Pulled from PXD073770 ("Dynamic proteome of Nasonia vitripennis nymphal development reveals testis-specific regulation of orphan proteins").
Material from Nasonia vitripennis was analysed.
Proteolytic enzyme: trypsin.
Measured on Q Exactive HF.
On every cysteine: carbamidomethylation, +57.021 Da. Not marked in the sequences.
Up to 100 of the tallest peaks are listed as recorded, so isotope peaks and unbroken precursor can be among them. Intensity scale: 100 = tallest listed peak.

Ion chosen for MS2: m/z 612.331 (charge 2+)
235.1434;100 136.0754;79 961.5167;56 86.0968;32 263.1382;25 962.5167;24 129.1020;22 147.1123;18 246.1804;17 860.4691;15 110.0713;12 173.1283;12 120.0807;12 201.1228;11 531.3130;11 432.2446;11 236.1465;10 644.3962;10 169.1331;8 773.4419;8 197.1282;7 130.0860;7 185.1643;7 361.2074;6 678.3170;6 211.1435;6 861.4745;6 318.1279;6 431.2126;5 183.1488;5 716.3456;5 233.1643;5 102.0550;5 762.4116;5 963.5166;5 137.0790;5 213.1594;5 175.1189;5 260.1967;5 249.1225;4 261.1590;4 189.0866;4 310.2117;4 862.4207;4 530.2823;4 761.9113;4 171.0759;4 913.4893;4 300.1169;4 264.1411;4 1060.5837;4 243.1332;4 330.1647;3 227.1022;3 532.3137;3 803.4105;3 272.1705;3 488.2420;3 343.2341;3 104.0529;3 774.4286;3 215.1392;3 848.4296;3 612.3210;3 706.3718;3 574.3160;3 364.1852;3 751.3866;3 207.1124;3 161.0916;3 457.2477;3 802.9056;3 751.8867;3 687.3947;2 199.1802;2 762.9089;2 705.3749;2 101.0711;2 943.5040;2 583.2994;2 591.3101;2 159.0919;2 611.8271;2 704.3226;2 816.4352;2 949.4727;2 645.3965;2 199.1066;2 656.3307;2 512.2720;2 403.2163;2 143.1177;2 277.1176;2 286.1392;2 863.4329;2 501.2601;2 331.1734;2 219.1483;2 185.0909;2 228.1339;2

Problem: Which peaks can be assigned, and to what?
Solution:
- 86.0968: immonium L/I
- 102.0550: immonium E
- 129.1020: y1-H2O
- 130.0860: y1-NH3
- 136.0754: immonium Y
- 137.0790: immonium Y 13C
- 147.1123: y1
- 161.0916: int TS-CO
- 171.0759: int TS-H2O
- 173.1283: int VT-CO
- 185.1643: int IV-CO
- 189.0866: int TS
- 201.1228: int VT
- 213.1594: int IV
- 215.1392: int EI-CO
- 235.1434: a2
- 236.1465: a2 13C
- 243.1332: int EI
- 246.1804: y2
- 263.1382: b2
- 264.1411: b2 13C
- 286.1392: int VAD
- 300.1169: int TSE-H2O
- 318.1279: int TSE
- 330.1647: int SEI
- 361.2074: y3
- 364.1852: b3
- 431.2126: int TSEI
- 432.2446: y4
- 531.3130: y5
- 532.3137: y5 13C
- 644.3962: y6
- 645.3965: y6 13C
- 773.4419: y7
- 860.4691: y8
- 861.4745: y8 13C
- 943.5040: y9-H2O
- 961.5167: y9
- 962.5167: y9 13C
- 963.5166: y9 13C2
- 1060.5837: y10

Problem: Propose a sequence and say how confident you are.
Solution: YVTSEIVADVK [high]

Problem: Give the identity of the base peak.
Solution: m/z 235.1434 corresponds to a2, i.e. the first 2 residues (YV), charge 1+, minus CO.